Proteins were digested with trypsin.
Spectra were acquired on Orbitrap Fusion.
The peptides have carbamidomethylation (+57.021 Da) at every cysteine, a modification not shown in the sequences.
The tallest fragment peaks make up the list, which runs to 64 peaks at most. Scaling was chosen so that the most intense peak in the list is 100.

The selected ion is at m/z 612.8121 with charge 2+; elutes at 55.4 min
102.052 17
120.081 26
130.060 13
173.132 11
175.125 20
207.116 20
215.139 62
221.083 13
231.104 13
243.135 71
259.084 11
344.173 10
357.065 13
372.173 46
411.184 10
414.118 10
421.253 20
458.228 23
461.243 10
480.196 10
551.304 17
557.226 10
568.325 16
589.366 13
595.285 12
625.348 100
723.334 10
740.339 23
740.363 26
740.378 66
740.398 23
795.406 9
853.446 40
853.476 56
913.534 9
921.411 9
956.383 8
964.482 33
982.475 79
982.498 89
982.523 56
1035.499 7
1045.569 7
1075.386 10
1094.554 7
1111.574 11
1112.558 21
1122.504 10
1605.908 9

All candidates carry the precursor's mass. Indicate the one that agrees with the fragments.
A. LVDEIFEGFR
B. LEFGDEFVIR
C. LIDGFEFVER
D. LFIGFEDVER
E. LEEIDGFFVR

E - LEEIDGFFVR.

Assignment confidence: very high
Fragment ions:
| m/z | ion |
|---|---|
| 120.081 | immonium F |
| 215.139 | a2 |
| 243.135 | b2 |
| 372.173 | b3 |
| 421.253 | y3 |
| 551.304 | y4-17 |
| 568.325 | y4 |
| 625.348 | y5 |
| 723.334 | y6-17 |
| 740.378 | y6 |
| 853.446 | y7 |
| 964.482 | y8-18 |
| 982.498 | y8 |